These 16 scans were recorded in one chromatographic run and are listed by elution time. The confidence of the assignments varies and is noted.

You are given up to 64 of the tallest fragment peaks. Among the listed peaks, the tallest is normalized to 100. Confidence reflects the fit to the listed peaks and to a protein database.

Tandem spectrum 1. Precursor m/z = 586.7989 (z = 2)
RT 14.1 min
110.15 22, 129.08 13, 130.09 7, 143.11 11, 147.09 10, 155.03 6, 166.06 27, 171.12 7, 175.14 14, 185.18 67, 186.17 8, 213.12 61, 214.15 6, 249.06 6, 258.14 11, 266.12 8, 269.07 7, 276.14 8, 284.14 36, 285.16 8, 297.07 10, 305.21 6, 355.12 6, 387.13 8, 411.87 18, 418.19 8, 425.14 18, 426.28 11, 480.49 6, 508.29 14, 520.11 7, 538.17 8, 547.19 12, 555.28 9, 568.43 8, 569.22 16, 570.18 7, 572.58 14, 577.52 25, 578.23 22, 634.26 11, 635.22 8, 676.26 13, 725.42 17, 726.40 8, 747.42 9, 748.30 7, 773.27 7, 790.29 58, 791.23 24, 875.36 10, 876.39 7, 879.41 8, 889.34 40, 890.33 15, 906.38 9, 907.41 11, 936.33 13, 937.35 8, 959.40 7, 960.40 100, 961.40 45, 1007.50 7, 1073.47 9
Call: VLAVNQ(+0.98)ENER 95%
Peak labels:
- y1, 175.14
- a2, 185.18
- b2, 213.12
- b3-H2O, 266.12
- b3, 284.14
- a4, 355.12
- y3, 418.19
- y4, 547.19
- y5, 676.26
- y6-NH3, 773.27
- y6, 790.29
- y6 M+1, 791.23
- y7, 889.34
- y7 M+1, 890.33
- y8, 960.40
- y8 M+1, 961.40
- y9, 1073.47

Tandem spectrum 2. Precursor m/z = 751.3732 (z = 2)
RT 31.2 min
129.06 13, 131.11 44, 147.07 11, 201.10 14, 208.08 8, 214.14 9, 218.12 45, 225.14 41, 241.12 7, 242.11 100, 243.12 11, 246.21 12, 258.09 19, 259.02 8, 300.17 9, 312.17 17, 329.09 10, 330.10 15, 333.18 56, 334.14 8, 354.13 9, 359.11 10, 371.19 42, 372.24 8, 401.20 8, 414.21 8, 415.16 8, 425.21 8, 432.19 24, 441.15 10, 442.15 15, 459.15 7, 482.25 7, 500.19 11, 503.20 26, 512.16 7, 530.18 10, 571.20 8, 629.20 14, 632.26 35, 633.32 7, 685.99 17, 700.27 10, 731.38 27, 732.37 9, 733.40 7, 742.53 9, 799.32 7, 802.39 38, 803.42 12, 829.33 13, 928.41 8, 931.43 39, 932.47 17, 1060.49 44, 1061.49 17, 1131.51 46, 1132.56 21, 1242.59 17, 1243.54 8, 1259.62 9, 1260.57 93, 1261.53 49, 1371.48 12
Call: LQEAEEAVEAVN(+0.98)AK 99%
Peak labels:
- y1-H2O, 129.06
- y1, 147.07
- y2-NH3, 201.10
- a2, 214.14
- y2, 218.12
- b2-NH3, 225.14
- b2, 242.11
- y3, 333.18
- b3-NH3, 354.13
- b3, 371.19
- b3 M+1, 372.24
- a4 or y4-H2O, 414.21
- b4-NH3, 425.21
- y4, 432.19
- b4, 442.15
- y5, 503.20
- b5, 571.20
- y6, 632.26
- y6 M+1, 633.32
- b6, 700.27
- y7, 731.38
- y7 M+1, 732.37
- prec-H2O++, 742.53
- y8, 802.39
- y8 M+1, 803.42
- y9, 931.43
- y9 M+1, 932.47
- y10, 1060.49
- y10 M+1, 1061.49
- y11, 1131.51
- y11 M+1, 1132.56
- y12-H2O, 1242.59
- y12, 1260.57
- y12 M+1, 1261.53

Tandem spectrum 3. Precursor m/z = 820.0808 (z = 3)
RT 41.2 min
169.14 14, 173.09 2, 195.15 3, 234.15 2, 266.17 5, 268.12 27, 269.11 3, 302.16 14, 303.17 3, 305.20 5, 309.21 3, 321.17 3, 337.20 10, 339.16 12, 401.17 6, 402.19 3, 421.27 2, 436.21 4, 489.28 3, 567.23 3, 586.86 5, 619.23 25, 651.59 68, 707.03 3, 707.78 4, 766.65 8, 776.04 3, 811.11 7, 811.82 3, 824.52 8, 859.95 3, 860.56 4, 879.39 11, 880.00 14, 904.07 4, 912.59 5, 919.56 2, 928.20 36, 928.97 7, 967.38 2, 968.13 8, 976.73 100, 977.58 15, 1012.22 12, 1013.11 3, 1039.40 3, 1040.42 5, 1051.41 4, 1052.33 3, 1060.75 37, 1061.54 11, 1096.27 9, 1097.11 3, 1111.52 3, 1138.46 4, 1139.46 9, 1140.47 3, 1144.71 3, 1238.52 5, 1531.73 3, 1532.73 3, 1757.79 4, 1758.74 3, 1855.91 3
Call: (+27.99)-AAPAPAPPPEPERPKEVEFDASK 80%; else none of these 20%
Peak labels:
- y2, 234.15
- b3, 268.12
- y3, 305.20
- b4-H2O, 321.17
- b4, 339.16
- b5, 436.21
- b6-H2O, 489.28
- y5, 567.23
- y15+++, 586.86
- y16+++, 619.23
- y17+++, 651.59
- y13++, 766.65
- y15++, 879.39
- y16++, 928.20
- y17++, 976.73
- y18++, 1012.22
- y19++, 1060.75
- y20++, 1096.27
- y21++, 1144.71
- y13, 1531.73
- y13 M+1, 1532.73
- y15, 1757.79
- y15 M+1, 1758.74

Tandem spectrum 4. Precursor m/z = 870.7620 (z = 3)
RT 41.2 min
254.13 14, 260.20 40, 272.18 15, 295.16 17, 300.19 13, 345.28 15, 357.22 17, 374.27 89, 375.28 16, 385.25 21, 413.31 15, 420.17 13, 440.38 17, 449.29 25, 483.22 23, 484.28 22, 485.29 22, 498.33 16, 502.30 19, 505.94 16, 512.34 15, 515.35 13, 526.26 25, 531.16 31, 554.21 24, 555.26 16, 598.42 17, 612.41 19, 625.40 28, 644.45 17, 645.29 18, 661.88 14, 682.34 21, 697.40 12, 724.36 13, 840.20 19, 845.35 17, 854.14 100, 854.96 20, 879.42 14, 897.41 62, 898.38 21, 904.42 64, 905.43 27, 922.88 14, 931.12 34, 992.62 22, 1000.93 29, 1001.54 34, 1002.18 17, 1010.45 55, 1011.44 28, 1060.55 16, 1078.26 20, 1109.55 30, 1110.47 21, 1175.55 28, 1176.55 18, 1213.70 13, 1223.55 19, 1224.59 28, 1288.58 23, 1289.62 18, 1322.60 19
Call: NSSGHAQGSAIVNVLDRPGPC(+47.98)QNLK 85%; else none of these 15%
Peak labels:
- y2, 260.20
- y3-NH3, 357.22
- y3, 374.27
- y3 M+1, 375.28
- b10++, 449.29
- b5, 483.22
- y4, 502.30
- b11++, 505.94
- a6, 526.26
- b6, 554.21
- b13++, 612.41
- b14++, 661.88
- b7, 682.34
- b17++, 854.14
- b10-H2O, 879.42
- b10, 897.41
- b10 M+1, 898.38
- y8, 904.42
- y8 M+1, 905.43
- b19++, 931.12
- b11, 1010.45
- b11 M+1, 1011.44
- y9, 1060.55
- b12, 1109.55
- b12 M+1, 1110.47
- y10, 1175.55
- y10 M+1, 1176.55
- b13, 1223.55
- y11, 1288.58
- y11 M+1, 1289.62
- b14, 1322.60

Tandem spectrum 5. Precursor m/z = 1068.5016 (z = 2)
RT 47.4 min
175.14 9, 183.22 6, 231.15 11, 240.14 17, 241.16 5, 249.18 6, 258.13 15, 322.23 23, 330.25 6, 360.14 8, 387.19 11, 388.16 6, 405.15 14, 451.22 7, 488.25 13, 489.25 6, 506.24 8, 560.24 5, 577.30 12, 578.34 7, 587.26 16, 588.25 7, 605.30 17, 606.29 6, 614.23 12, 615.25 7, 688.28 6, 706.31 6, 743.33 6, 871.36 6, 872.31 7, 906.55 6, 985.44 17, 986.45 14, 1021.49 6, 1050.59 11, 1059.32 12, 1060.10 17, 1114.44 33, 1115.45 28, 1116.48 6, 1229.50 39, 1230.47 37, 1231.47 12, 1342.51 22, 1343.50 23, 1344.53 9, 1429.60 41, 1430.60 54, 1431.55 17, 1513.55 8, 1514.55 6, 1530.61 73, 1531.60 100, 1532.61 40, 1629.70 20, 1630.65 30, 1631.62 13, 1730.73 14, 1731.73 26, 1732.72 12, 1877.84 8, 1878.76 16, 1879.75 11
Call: KEFTVTSLDENQEYEFR with an M+1 precursor 98%
Peak labels:
- y1, 175.14
- b2-H2O, 240.14
- b2, 258.13
- y2, 322.23
- b3-H2O, 387.19
- b3, 405.15
- y3, 451.22
- b4-H2O, 488.25
- b4, 506.24
- a5, 577.30
- b5-H2O, 587.26
- b5, 605.30
- b5 M+1, 606.29
- y4, 614.23
- b6-H2O, 688.28
- b6, 706.31
- y5, 743.33
- y6, 871.36
- b8, 906.55
- y7, 985.44
- b9, 1021.49
- y8, 1114.44
- y8 M+1, 1115.45
- y9, 1229.50
- y9 M+1, 1230.47
- y10, 1342.51
- y10 M+1, 1343.50
- y11, 1429.60
- y12-NH3, 1513.55
- y12-NH3 M+1, 1514.55
- y12, 1530.61
- y13, 1629.70
- y14, 1730.73
- y15, 1877.84

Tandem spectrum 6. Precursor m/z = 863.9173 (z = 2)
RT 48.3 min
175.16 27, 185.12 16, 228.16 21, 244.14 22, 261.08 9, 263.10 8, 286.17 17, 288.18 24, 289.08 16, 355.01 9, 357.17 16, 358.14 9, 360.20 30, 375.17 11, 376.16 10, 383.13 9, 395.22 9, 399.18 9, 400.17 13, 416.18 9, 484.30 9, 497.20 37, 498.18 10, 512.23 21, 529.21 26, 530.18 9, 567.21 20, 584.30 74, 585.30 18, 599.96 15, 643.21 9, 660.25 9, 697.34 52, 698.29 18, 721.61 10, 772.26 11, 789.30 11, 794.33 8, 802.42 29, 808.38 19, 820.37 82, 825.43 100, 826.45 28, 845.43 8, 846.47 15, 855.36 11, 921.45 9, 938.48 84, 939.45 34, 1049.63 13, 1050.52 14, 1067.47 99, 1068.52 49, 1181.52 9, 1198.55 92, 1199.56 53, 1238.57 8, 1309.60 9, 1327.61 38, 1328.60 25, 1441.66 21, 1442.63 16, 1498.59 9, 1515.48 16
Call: GDLNEMEIQLSHANR 99%
Peak labels:
- y1, 175.16
- b3, 286.17
- y3, 360.20
- b4-NH3, 383.13
- b4, 400.17
- y4, 497.20
- y4 M+1, 498.18
- b5-NH3, 512.23
- b5, 529.21
- b5 M+1, 530.18
- y5-NH3, 567.21
- y5, 584.30
- y5 M+1, 585.30
- y10++, 599.96
- b6-NH3, 643.21
- b6, 660.25
- y6, 697.34
- y6 M+1, 698.29
- y12++, 721.61
- b7-NH3, 772.26
- b7, 789.30
- y7-NH3, 808.38
- y7, 825.43
- y7 M+1, 826.45
- y8-NH3, 921.45
- y8, 938.48
- y8 M+1, 939.45
- y9-NH3, 1050.52
- y9, 1067.47
- y9 M+1, 1068.52
- y10-NH3, 1181.52
- y10, 1198.55
- y10 M+1, 1199.56
- y11-H2O, 1309.60
- y11, 1327.61
- y11 M+1, 1328.60
- y12, 1441.66
- y12 M+1, 1442.63

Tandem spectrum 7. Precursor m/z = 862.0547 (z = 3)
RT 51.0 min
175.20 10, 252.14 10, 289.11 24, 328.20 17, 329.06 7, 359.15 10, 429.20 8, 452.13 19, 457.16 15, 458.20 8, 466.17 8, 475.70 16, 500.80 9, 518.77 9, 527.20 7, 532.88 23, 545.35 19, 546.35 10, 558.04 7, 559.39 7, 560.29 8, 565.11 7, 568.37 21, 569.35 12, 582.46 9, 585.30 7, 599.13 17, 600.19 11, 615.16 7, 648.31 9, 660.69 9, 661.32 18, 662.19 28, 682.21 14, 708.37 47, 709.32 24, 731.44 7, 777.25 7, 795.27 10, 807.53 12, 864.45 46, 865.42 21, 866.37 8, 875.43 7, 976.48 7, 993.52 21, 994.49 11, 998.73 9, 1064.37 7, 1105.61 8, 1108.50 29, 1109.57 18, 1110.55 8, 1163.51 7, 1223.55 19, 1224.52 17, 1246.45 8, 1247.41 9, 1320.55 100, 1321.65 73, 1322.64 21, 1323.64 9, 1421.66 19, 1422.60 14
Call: C(+47.98)HYM(+15.99)TIHNVTPDDEGVYSVIAR 85%; else none of these 15%
Peak labels:
- y1, 175.20
- b2, 289.11
- y3, 359.15
- b3, 452.13
- b7++, 475.70
- b8++, 532.88
- y5, 545.35
- b9++, 582.46
- b4, 599.13
- y12++, 661.32
- b5-H2O, 682.21
- y6, 708.37
- y6 M+1, 709.32
- b6-H2O, 795.27
- y7, 807.53
- y8, 864.45
- y8 M+1, 865.42
- y9-NH3, 976.48
- y9, 993.52
- y9 M+1, 994.49
- b8, 1064.37
- y10, 1108.50
- y10 M+1, 1109.57
- b9, 1163.51
- y11, 1223.55
- y11 M+1, 1224.52
- b10-H2O, 1246.45
- b10-NH3, 1247.41
- y12, 1320.55
- y12 M+1, 1321.65
- y13, 1421.66
- y13 M+1, 1422.60

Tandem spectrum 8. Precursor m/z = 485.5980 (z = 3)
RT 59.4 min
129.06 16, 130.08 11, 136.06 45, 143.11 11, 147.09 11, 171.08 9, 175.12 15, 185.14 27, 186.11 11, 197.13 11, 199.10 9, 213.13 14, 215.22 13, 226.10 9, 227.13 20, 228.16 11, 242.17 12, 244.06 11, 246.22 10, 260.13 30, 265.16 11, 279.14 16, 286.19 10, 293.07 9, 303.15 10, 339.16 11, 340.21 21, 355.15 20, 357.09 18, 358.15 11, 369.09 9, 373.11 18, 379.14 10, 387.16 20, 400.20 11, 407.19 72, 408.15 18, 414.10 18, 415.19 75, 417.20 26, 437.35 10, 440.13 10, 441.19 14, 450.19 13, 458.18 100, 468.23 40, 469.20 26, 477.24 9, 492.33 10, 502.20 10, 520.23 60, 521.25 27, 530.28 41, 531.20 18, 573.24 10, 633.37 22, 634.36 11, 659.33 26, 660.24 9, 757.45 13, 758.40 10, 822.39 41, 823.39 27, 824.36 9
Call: (+27.99)-HLQIIYEINQR 80%; else none of these 20%
Peak labels:
- immonium Y, 136.06
- y1, 175.12
- b2, 279.14
- y2, 303.15
- a3, 379.14
- y3-NH3, 400.20
- b3, 407.19
- b3 M+1, 408.15
- y3, 417.20
- y7++, 468.23
- b4, 520.23
- b4 M+1, 521.25
- y4, 530.28
- y4 M+1, 531.20
- b5, 633.37
- b5 M+1, 634.36
- y5, 659.33
- y5 M+1, 660.24
- y6, 822.39
- y6 M+1, 823.39

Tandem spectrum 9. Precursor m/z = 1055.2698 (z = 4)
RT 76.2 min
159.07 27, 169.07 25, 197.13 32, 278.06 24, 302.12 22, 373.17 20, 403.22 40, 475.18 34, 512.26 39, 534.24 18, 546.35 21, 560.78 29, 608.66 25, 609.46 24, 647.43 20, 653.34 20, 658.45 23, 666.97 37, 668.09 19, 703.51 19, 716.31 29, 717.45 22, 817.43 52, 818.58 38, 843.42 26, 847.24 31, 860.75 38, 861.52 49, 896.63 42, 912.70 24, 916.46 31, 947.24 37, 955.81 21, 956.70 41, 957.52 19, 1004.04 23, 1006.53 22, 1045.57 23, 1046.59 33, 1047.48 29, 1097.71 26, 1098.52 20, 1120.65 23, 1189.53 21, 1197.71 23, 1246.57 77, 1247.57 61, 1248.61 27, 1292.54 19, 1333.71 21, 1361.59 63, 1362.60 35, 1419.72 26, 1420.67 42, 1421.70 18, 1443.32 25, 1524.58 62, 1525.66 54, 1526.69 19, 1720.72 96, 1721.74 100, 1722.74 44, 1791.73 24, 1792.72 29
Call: IPGPPGKPVIYNVTSDGMSLTWDAPVYDGGSEVTGFHVEK with an M+1 precursor 85%; else none of these 15%
Peak labels:
- immonium W, 159.07
- b8++, 373.17
- y4, 512.26
- b11++, 560.78
- b7, 647.43
- b13++, 666.97
- y6, 716.31
- y7, 817.43
- b9, 843.42
- b17++, 847.24
- y24+++, 861.52
- y17++, 896.63
- b18++, 912.70
- y8, 916.46
- b19++, 955.81
- y9, 1045.57
- y20++, 1097.71
- y11, 1189.53
- y22++, 1197.71
- y12, 1246.57
- y12 M+1, 1247.57
- y13, 1361.59
- y13 M+1, 1362.60
- b27-H2O++, 1419.72
- y27++, 1443.32
- y14, 1524.58
- y14 M+1, 1525.66
- y16, 1720.72
- y16 M+1, 1721.74
- y17, 1791.73
- y17 M+1, 1792.72

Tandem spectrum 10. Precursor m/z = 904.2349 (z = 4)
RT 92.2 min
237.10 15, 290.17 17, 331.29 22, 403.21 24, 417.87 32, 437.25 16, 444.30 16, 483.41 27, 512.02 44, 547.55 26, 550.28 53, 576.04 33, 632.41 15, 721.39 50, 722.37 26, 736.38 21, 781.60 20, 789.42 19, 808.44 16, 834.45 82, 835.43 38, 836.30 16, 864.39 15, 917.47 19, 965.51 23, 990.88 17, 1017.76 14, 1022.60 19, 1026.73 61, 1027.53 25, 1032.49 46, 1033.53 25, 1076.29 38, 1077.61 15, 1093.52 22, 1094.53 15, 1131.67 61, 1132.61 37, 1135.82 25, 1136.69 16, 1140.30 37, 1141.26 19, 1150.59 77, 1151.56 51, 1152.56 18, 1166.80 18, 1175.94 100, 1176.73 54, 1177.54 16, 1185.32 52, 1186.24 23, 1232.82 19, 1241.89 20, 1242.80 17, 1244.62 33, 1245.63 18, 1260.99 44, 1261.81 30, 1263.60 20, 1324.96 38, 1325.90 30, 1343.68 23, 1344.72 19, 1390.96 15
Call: HVTVIGGGLMGAGIAQVAAATGHTVVLVDQTEDILAK with an M+1 precursor 45%; else HVTVIGGGLMGAGIAQ(+0.98)VAAATGHTVVLVDQTEDILAK 40%; else none of these 15%
Peak labels for the leading candidate:
- b2, 237.10
- y3, 331.29
- b9++, 417.87
- b4, 437.25
- y4, 444.30
- b10++, 483.41
- b11++, 512.02
- b12++, 547.55
- b5, 550.28
- b13++, 576.04
- b14++, 632.41
- b8, 721.39
- b8 M+1, 722.37
- b17++, 781.60
- y7, 789.42
- b18-NH3++ or b18-H2O++, 808.44
- b9, 834.45
- b9 M+1, 835.43
- y8, 917.47
- b10, 965.51
- y19++, 990.88
- y20-H2O++, 1017.76
- b11, 1022.60
- y20++, 1026.73
- y9, 1032.49
- y9 M+1, 1033.53
- y21++, 1076.29
- b12, 1093.52
- b12 M+1, 1094.53
- y10, 1131.67
- y10 M+1, 1132.61
- b25++, 1135.82
- y22++, 1140.30
- b13, 1150.59
- b13 M+1, 1151.56
- y23-H2O++, 1166.80
- y23++, 1175.94
- b26++, 1185.32
- b27++, 1241.89
- y11, 1244.62
- y25++, 1260.99
- b14, 1263.60
- y27++, 1324.96
- y12, 1343.68
- y12 M+1, 1344.72

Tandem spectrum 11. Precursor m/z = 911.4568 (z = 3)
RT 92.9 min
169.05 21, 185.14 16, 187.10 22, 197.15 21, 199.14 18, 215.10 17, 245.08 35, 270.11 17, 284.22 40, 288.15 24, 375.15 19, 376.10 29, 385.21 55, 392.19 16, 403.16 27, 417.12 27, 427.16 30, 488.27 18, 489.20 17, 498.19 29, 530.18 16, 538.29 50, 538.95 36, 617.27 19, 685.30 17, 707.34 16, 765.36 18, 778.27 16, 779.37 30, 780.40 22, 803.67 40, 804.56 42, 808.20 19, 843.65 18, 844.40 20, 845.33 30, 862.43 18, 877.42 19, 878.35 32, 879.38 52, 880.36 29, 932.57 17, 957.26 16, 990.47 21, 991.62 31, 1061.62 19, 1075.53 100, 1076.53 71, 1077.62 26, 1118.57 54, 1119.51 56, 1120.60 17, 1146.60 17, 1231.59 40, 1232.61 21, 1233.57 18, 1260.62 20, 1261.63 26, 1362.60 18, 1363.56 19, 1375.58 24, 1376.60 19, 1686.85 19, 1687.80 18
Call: DSVTITWEIPTIDGGAPVN(+0.98)NYIVEK 25%; else DSVTITWEIPTIDGGAPVNNYIVEK with an M+1 precursor 20%; else none of these 55%
Peak labels for the leading candidate:
- b2-H2O, 185.14
- y3 or a4, 375.15
- b4-H2O, 385.21
- b4, 403.16
- y4, 488.27
- b5-H2O, 498.19
- y9++, 538.95
- b6, 617.27
- y6, 765.36
- y16++, 844.40
- y7-H2O, 862.43
- b17++, 877.42
- y9, 1076.53
- y9 M+1, 1077.62
- y12, 1261.63

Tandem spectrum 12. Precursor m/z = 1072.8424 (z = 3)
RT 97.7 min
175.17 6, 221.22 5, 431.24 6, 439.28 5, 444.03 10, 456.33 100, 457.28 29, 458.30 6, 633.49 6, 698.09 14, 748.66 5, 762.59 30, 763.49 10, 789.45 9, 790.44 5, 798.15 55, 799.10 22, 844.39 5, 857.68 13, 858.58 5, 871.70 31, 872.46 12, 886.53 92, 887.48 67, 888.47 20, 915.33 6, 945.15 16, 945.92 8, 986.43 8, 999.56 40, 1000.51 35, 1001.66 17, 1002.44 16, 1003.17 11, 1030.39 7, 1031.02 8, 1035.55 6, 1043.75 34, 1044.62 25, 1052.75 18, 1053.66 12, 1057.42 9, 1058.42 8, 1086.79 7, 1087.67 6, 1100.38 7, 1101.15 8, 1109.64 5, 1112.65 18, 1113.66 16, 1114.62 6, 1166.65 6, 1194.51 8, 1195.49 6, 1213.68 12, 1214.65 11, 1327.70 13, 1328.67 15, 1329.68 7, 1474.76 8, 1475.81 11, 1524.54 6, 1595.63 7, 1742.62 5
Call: unknown

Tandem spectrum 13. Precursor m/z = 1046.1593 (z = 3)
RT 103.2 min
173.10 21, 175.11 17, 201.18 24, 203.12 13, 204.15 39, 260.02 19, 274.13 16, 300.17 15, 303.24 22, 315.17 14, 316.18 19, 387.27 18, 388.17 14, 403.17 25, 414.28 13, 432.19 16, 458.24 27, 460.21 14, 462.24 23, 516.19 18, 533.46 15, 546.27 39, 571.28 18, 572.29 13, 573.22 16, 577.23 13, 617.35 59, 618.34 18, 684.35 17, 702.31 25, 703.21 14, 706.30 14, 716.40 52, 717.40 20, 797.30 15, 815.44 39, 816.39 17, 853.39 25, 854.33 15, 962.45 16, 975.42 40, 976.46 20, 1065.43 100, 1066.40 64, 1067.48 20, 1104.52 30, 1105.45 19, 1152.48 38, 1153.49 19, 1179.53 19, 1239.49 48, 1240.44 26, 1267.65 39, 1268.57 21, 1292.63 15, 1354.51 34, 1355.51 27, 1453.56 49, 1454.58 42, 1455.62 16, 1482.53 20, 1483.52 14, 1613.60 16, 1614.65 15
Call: SLVC(+57.02)LEIFSFNSADVGEYEC(+57.02)VVANEVGK with an M+1 precursor 90%; else SLVC(+57.02)LEIFSFN(+0.98)SADVGEYEC(+57.02)VVANEVGK 10%
Peak labels for the leading candidate:
- a2, 173.10
- b2, 201.18
- y2, 204.15
- b3, 300.17
- y3, 303.24
- y4-H2O, 414.28
- y4 or a4, 432.19
- b4, 460.21
- y5, 546.27
- b5, 573.22
- y6, 617.35
- y6 M+1, 618.34
- b6-H2O, 684.35
- b6, 702.31
- b6 M+1, 703.21
- y7, 716.40
- y7 M+1, 717.40
- y8 or b7, 815.44
- b8, 962.45
- y9, 975.42
- y9 M+1, 976.46
- y10, 1104.52
- y10 M+1, 1105.45
- y11, 1267.65
- y11 M+1, 1268.57
- b11-H2O, 1292.63
- y13, 1453.56
- y13 M+1, 1454.58

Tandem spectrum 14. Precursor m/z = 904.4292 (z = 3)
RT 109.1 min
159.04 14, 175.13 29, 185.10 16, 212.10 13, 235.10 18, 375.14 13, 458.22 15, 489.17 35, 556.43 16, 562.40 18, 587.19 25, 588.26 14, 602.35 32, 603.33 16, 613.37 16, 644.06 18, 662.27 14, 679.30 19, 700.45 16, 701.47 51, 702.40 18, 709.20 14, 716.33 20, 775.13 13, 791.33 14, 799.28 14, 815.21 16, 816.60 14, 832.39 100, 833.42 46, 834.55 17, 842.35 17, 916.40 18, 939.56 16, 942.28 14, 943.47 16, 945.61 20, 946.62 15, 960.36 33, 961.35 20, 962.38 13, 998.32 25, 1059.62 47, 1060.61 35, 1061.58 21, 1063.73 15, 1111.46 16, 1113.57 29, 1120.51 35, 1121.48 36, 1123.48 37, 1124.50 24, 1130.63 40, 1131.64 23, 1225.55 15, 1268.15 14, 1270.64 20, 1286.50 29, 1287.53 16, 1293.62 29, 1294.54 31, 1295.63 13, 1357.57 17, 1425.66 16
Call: NPSYTYYAYYMYANIMVLNSLR with an M+1 precursor 98%
Peak labels:
- y1, 175.13
- b2, 212.10
- y3, 375.14
- y4, 489.17
- b9++, 562.40
- y5, 602.35
- y5 M+1, 603.33
- b11-H2O++, 700.45
- y6, 701.47
- y6 M+1, 702.40
- b11++ or b6-NH3, 709.20
- y7, 832.39
- y7 M+1, 833.42
- b8-NH3, 943.47
- y8, 945.61
- y8 M+1, 946.62
- b8, 960.36
- b8 M+1, 961.35
- y9, 1059.62
- y9 M+1, 1060.61
- b18++, 1111.46
- y10-NH3, 1113.57
- b9, 1123.48
- b9 M+1, 1124.50
- y10, 1130.63
- y10 M+1, 1131.64
- b10, 1286.50
- b10 M+1, 1287.53
- y11, 1293.62

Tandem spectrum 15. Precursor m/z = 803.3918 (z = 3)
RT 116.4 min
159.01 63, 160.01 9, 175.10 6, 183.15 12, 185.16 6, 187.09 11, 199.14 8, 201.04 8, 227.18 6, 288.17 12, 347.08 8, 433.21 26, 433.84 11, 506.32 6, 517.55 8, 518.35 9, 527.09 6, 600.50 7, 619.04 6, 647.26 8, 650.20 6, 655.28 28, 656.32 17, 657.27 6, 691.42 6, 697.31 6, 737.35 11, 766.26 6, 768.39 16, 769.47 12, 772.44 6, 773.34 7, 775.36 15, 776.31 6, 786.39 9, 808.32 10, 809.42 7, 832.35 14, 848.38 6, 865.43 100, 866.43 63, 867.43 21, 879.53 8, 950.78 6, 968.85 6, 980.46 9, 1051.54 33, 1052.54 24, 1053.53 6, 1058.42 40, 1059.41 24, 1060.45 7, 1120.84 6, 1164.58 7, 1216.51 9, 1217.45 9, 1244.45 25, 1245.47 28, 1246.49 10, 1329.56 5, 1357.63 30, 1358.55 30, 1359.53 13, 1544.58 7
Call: (+27.99)-GFNYHQGPEWLWPIGYFLR 65%; else none of these 35%
Peak labels:
- immonium W, 159.01
- y1, 175.10
- y2, 288.17
- b3, 347.08
- y7++, 433.21
- b5, 647.26
- y5, 655.28
- y6, 768.39
- b12++, 772.44
- b6 or y18+++, 775.36
- y13-H2O++, 808.32
- b7, 832.35
- y7-NH3, 848.38
- y7, 865.43
- y7 M+1, 866.43
- y8, 1051.54
- y8 M+1, 1052.54
- b9, 1058.42
- b9 M+1, 1059.41
- y9, 1164.58
- a10, 1216.51
- b10, 1244.45
- b11, 1357.63
- b11 M+1, 1358.55

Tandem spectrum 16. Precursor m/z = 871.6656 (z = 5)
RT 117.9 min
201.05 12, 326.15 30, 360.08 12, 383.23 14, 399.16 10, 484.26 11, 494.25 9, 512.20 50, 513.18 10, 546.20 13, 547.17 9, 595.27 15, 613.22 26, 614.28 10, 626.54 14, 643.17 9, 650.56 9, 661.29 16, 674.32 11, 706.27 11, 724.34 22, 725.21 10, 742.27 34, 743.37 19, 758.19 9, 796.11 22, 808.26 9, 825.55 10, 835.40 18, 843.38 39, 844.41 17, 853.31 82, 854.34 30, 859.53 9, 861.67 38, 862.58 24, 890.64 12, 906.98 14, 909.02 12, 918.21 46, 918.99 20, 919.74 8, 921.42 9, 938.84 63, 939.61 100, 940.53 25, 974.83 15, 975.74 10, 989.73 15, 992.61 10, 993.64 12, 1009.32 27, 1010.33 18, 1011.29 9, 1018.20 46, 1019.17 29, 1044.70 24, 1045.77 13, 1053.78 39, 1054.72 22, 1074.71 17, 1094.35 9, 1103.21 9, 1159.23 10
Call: EFKPIEVLKEYDVMLLAEVAGTPPFEITWFKDNTILR with an M+2 precursor 90%
Peak labels:
- y3-H2O, 383.23
- b4-H2O or y4-H2O, 484.26
- b13++, 796.11
- b7-H2O, 825.55
- b7, 843.38
- b7 M+1, 844.41
- y7, 859.53
- b14++, 861.67
- y14++, 890.64
- b15++, 918.21
- b16++, 974.83
- y17++, 1018.20
- y18++, 1053.78
- b18++, 1074.71
- y19++, 1103.21

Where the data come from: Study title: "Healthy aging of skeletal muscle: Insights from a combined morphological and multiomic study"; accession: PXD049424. The biological material was derived from Homo sapiens. Sample details: material: skeletal muscle biopsy; clinical group: healthy (no neuromuscular disorder); extract: whole tissue protein lysate, tryptic digest. Protein cleavage by trypsin. Peptides were fragmented with HCD and the spectra were recorded on Orbitrap Fusion Lumos. Fragments were measured at unit resolution, so match them within 0.5 m/z.